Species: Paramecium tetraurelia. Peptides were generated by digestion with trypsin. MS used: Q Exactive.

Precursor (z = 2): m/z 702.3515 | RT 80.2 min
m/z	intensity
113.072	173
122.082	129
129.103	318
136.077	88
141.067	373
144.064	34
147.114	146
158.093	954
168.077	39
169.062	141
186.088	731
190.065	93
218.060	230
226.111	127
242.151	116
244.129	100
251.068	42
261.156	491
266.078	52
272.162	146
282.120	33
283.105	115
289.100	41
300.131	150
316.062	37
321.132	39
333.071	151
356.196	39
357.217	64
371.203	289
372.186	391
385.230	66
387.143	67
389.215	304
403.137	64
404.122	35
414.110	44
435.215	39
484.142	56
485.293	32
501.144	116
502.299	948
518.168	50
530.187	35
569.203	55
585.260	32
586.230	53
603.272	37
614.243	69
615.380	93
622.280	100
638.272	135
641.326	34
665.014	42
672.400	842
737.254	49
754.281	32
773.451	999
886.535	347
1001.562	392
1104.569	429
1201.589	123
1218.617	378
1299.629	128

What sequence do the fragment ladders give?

The precursor at m/z 702.3515, charge 2+, has a neutral mass of 1402.688 Da.

Here is the y series, read from the C-terminus and starting from water plus a proton (19.018):
y1 147.114: +128.096 = K
y2 261.156: +114.042 = N
y3 389.215: +128.059 = Q
y4 502.299: +113.084 = L/I
y5 615.380: +113.081 = L/I
y6 672.400: +57.020 = G
y7 773.451: +101.051 = T
y8 886.535: +113.084 = L/I
y9 1001.562: +115.027 = D
y10 1104.569: +103.007 = C
y11 1218.617: +114.048 = N
Interval from the last y ion to the full peptide (MH+): 185.08 = perhaps A + N, or G + Q (order unknown)

The b-ion series, read from the N-terminus, with a start of 1.007 (one proton):
b2 186.088: +185.081 = perhaps A + N, or G + Q (order unknown)
b3 300.131: +114.043 = N
b4 403.137: +103.006 = C
b5 518.168: +115.031 = D

Sequence with mass gaps: {185.081}NCDLTGLLQNK. Read L as L or I.

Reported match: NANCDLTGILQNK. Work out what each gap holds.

185.081 = NA (calculated 185.080)
Its calculated mass is 1402.687 Da, and the precursor gives 1402.688.

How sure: 0.99
Interpreted peaks: 147.114: y1+ +K | 261.156: y2+ +N | 389.215: y3+ +Q | 502.299: y4+ +L | 615.380: y5+ +I | 672.400: y6+ +G | 773.451: y7+ +T | 886.535: y8+ +L | 1001.562: y9+ +D | 1104.569: y10+ +C | 1218.617: y11+ +N | 186.088: b2+ +NA | 300.131: b3+ +N | 403.137: b4+ +C | 518.168: b5+ +D | 129.103: y1-H2O+ | 244.129: y2-NH3+ | 371.203: y3-H2O+ | 372.186: y3-NH3+ | 1201.589: y11-NH3+ | 168.077: b2-H2O+ | 169.062: b2-NH3+ | 282.120: b3-H2O+ | 283.105: b3-NH3+ | 501.144: b5-NH3+ | 158.093: a2+ | 190.065: internal NC-CO | 218.060: internal NC | 242.151: internal LQ | 272.162: internal LTG | 356.196: internal LQN | 404.122: internal ANCD